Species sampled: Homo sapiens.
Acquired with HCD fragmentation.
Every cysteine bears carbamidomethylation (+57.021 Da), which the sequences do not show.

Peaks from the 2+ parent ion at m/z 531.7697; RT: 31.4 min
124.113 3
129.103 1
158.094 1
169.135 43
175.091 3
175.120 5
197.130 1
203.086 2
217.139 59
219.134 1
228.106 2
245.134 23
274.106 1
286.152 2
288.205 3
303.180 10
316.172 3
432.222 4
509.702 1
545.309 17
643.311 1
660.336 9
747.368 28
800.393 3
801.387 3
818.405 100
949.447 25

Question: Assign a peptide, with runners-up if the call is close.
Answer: IMASDLEQR
Confidence: confident

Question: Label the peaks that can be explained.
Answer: 175.120 y1+ | 303.180 y2+ | 432.222 y3+ | 545.309 y4+ | 660.336 y5+ | 747.368 y6+ | 818.405 y7+ | 949.447 y8+ | 245.134 b2+ | 316.172 b3+ | 158.094 y1-NH3+ | 286.152 y2-NH3+ | 643.311 y5-NH3+ | 800.393 y7-H2O+ | 801.387 y7-NH3+ | 217.139 a2+ | 175.091 internal MA-CO | 203.086 internal MA | 274.106 internal ASD

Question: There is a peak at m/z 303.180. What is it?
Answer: m/z 303.180 is labelled y2+, which refers to the last 2 residues (QR), charge 1+.